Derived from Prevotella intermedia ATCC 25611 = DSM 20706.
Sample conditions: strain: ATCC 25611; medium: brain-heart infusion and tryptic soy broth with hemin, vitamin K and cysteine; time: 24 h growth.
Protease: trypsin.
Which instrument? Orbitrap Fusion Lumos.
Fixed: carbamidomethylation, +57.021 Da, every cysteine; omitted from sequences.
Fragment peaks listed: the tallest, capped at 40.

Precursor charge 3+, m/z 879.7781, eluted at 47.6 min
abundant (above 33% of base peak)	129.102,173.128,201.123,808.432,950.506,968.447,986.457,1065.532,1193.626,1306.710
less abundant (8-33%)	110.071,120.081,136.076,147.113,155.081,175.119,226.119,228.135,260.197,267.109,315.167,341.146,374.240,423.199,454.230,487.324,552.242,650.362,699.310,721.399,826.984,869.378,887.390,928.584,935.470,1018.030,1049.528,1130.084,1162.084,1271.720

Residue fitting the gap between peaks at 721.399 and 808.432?
The residue mass of serine (S) is 87.032, which matches the gap of 87.033.

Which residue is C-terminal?
Arginine (R)

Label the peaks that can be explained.
y1	175.119
y6	650.362
y7	721.399
y8	808.432
y10	950.506
y11	1065.532
y12	1193.626
y13	1306.710
y18^2	935.470
y20^2	1049.528
y22^2	1162.084
b2	201.123
b3	315.167
y22-64^2	1130.084
a2	173.128
internal PQ	226.119
internal IN	228.135
internal PQD	341.146
internal PQDI	454.230
Imm-Y	136.076

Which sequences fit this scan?
* SINPQDIESM[+15.9949]TVLKDAASAALYGAR - high